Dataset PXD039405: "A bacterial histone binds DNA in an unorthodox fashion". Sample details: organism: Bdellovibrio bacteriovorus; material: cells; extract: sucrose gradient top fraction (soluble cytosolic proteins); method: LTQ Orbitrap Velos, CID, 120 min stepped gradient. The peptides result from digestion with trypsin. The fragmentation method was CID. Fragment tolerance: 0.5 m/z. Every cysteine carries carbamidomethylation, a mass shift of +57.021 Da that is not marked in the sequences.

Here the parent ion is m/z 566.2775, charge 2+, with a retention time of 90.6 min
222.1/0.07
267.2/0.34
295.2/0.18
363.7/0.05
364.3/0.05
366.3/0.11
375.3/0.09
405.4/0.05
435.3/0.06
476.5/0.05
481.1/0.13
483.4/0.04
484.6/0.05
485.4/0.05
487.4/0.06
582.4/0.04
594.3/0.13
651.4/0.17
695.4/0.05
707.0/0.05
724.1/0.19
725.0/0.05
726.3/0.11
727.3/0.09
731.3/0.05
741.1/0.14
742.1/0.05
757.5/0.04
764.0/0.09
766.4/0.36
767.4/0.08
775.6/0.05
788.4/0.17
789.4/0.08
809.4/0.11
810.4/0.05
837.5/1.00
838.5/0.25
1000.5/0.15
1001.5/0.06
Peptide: MYADIYTVR
Conf.: 0.99
Precursor mass error: -2.3 ppm; Protein's organism: Bdellovibrio bacteriovorus; Order not shown by the fragments: T7-R9
What each peak is:
267.2	a2
295.2	b2
366.3	b3
375.3	y3
481.1	b4
594.3	b5
651.4	y5
757.5	b6
766.4	y6
767.4	y6 M+1
837.5	y7
838.5	y7 M+1
1000.5	y8
1001.5	y8 M+1